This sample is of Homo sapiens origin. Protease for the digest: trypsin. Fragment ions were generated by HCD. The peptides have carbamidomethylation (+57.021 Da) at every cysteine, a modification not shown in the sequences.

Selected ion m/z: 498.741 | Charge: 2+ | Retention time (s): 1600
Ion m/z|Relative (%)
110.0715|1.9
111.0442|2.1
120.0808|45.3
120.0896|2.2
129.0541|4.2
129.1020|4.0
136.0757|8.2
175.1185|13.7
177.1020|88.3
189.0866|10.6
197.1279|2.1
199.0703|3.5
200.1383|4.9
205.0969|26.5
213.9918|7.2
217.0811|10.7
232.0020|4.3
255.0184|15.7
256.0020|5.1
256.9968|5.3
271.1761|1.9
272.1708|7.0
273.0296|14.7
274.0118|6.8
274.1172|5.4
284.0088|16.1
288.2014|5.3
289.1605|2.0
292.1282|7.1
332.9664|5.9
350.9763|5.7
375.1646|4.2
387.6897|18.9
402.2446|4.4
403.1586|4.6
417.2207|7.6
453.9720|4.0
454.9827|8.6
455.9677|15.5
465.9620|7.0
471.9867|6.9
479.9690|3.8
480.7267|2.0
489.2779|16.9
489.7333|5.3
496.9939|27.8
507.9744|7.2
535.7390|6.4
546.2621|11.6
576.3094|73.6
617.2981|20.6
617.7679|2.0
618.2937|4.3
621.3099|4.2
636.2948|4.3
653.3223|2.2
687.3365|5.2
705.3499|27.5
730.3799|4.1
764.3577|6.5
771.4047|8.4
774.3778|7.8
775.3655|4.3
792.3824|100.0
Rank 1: GFSQ(deam)SSNLR
Posterior probability: 99%
Next best: none
Modifications: deamidation on Q4 | Formula: C41H65N13O16 | Theoretical neutral mass: 995.4672 Da | Bond coverage: 7 of 8
Peak identities:
  175.1185 y1
  288.2014 y2
  402.2446 y3
  489.2779 y4
  576.3094 y5
  705.3499 y6
  792.3824 y7
  205.0969 b2
  292.1282 b3
  271.1761 y2-NH3
  687.3365 y6-H2O
  774.3778 y7-H2O
  387.6897 y7-H2O^2+
  274.1172 b3-H2O
  403.1586 b4-H2O
  177.1020 a2
  489.7333 p-H2O^2+
  189.0866 int. SQ(deam)-CO
  199.0703 int. SQ(deam)-H2O
  217.0811 int. SQ(deam)
  120.0808 immonium F